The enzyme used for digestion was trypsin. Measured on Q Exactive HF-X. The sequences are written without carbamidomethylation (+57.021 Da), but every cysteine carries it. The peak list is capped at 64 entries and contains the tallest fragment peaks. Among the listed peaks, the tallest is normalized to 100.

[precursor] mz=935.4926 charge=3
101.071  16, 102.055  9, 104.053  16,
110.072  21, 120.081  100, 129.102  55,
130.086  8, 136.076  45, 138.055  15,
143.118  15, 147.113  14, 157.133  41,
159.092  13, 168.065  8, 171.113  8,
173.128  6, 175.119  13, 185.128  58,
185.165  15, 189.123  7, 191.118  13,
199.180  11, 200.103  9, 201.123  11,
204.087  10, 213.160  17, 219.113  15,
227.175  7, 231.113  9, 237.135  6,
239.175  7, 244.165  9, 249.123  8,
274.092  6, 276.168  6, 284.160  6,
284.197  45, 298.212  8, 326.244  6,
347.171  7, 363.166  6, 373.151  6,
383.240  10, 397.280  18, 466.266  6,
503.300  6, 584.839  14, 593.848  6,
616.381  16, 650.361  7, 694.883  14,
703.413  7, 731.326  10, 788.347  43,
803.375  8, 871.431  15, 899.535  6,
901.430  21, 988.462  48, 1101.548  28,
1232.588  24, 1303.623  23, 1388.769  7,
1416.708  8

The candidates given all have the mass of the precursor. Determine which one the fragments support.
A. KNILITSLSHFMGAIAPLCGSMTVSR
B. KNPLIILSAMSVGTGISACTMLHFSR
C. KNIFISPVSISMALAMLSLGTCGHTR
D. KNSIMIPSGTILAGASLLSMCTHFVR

(C)
Tally of matched b and y ions: 1 for A, 2 for B, 17 for C and 1 for D.

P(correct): 0.99
Ions assigned: 104.053: imm M; 110.072: imm H; 120.081: imm F; 143.118: internal-LG-CO; 157.133: internal-AL-CO; 171.113: internal-LG; 173.128: internal-IS-CO; 175.119: y1; 185.128: internal-AL; 201.123: internal-IS; 276.168: y2; 284.160: internal-SPV; 503.300: b4; 584.839: b11-H2O++; 593.848: b11++; 616.381: b5; 650.361: b12-H2O++; 694.883: b13++; 703.413: b6; 731.326: y6; 788.347: y7; 899.535: b8; 901.430: y8; 988.462: y9; 1101.548: y10; 1232.588: y11; 1303.623: y12; 1388.769: b13; 1416.708: y13